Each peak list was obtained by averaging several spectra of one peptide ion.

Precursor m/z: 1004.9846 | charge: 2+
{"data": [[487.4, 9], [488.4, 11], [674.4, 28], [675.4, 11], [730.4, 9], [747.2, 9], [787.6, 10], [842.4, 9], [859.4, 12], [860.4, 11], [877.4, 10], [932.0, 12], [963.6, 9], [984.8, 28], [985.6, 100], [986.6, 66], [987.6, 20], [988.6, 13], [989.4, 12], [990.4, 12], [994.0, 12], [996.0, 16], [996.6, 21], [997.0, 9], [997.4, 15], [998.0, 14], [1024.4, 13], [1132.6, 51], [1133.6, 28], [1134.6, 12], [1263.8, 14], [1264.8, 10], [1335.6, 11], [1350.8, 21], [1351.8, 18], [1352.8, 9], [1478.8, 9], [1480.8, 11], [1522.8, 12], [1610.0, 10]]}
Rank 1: GNDIMQSMFPTLWNNIK [high, 99%]
Mods: none | Calculated mass: 2007.9547 Da | Intensity explained: 62% | Backbone bonds with an ion: 9 of 16
Matched peaks: 488.4 = y4, 674.4 = y5, 787.6 = y6, 985.6 = y8, 1132.6 = y9, 1263.8 = y10, 1350.8 = y11, 1478.8 = y12, 1610.0 = y13, 877.4 = b8, 1024.4 = b9, 1335.6 = b12, 859.4 = b8-H2O, 996.0 = precursor-H2O(2+), 675.4 = y5 M+1, 986.6 = y8 M+1, 1133.6 = y9 M+1, 1264.8 = y10 M+1, 1351.8 = y11 M+1

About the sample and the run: The sample originates from Danio rerio. Fragmented using CID. MS2 resolution: low (0.5 m/z tolerance).